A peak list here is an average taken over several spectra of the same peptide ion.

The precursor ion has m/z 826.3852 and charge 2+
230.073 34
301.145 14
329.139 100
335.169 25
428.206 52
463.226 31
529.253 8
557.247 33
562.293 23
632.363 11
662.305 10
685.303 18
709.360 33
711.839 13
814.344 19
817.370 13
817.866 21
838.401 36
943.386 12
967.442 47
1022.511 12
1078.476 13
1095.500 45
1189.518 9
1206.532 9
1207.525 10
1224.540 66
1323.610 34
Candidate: NDVVEQEEFVQGMK
Probability correct: 99%
Intensity explained: 97%
Fragment annotation: 329.139 is b3, 1224.540 is y10, 428.206 is b4, 967.442 is y8, 1095.500 is y9, 838.401 is y7, 1323.610 is y11, 230.073 is b2, 557.247 is b5, 709.360 is y6, 463.226 is y4, 335.169 is y3, 562.293 is y5, 817.866 is prec-NH3++, 814.344 is b7, 685.303 is b6, 301.145 is a3, 1078.476 is y9-NH3, 817.370 is prec-H2O++, 711.839 is y12++, 943.386 is b8, 662.305 is y11++, 1207.525 is y10-H2O 13C, 1206.532 is y10-H2O, 1189.518 is b10, 529.253 is a5

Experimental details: The sample was obtained from Zea mays. Fragmentation | CID.